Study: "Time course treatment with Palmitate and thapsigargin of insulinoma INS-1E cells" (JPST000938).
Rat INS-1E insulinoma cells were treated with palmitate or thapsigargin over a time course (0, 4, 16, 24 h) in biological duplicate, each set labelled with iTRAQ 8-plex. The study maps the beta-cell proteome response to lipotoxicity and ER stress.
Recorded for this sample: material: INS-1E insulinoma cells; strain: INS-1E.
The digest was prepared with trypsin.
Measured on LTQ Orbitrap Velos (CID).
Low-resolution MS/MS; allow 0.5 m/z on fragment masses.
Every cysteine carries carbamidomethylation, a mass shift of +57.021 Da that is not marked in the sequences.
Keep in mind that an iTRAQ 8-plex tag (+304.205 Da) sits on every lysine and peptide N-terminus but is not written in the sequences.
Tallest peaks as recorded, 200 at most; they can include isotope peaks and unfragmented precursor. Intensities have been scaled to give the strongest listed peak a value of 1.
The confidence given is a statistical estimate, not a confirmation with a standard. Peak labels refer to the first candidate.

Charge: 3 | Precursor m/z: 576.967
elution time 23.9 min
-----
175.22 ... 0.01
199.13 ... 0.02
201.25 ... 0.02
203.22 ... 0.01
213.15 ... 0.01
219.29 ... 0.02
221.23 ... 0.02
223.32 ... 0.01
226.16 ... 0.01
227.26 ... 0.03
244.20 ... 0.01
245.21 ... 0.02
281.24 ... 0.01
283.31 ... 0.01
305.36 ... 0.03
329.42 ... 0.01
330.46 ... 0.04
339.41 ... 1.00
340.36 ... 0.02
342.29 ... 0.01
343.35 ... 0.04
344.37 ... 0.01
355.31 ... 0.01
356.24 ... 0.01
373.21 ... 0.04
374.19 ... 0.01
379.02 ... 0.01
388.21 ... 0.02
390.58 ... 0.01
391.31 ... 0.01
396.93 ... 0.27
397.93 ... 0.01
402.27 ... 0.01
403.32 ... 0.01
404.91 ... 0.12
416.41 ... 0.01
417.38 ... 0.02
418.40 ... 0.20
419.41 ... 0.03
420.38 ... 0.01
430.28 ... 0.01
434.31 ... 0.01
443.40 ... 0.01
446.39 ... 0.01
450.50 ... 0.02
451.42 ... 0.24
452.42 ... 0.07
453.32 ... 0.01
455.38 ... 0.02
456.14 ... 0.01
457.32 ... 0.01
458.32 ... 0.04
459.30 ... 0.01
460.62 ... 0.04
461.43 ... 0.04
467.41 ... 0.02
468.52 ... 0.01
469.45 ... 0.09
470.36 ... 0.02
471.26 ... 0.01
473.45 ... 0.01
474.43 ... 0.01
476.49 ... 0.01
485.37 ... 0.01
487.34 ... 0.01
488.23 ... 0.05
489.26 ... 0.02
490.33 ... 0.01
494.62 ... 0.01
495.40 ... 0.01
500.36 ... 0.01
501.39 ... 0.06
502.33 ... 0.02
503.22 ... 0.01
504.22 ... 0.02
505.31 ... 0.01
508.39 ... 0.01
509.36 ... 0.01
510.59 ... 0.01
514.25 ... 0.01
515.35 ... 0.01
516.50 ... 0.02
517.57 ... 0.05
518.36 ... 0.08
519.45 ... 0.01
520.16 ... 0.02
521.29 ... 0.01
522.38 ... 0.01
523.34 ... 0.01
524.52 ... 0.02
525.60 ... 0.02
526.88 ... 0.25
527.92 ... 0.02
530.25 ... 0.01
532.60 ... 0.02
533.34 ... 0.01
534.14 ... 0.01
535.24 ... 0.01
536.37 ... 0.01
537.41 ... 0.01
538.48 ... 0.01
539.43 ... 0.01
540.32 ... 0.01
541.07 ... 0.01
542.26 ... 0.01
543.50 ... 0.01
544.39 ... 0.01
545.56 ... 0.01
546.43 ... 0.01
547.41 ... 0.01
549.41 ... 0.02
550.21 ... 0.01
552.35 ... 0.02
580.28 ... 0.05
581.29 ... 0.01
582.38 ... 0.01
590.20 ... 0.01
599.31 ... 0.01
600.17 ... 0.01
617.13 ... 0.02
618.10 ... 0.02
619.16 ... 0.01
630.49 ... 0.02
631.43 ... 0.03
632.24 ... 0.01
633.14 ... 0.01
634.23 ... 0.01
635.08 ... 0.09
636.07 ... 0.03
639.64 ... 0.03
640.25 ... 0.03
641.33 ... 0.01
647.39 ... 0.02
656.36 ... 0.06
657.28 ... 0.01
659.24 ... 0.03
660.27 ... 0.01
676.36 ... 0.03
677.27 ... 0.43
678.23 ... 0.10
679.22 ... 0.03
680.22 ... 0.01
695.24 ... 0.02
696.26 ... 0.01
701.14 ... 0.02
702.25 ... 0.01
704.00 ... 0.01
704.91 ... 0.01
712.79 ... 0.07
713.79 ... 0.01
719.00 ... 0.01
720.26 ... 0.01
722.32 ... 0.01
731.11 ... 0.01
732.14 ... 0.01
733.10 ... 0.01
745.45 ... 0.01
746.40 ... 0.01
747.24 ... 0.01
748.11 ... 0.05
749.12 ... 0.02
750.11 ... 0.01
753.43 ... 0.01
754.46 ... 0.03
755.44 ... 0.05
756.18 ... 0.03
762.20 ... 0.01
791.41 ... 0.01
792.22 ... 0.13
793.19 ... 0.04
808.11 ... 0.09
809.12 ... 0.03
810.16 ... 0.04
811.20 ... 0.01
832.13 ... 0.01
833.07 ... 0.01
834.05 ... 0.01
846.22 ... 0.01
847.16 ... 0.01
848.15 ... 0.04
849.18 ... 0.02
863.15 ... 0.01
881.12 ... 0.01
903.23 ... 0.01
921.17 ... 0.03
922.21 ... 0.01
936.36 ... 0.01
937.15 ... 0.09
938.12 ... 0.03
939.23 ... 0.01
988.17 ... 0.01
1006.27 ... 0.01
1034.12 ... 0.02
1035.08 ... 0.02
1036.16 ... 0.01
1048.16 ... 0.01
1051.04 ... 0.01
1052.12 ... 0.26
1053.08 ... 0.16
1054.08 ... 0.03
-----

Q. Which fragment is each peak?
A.
451.42: y1 +K
580.28: y2 +E
677.27: y3 +P
339.41: y3(2+)
792.22: y4 +D
396.93: y4(2+)
656.36: y8(2+)
808.11: b4
404.91: b4(2+)
937.15: b5 +E
469.45: b5(2+)
1052.12: b6 +D
526.88: b6(2+)
639.64: b8(2+) +PE
659.24: y3-18
452.42: y1 iso1
581.29: y2 iso1
660.27: y3-18 iso1
678.23: y3 iso1
793.19: y4 iso1
809.12: b4 iso1
938.12: b5 iso1
1053.08: b6 iso1

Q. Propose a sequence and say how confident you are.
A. IM(ox)NEEDPEK 99%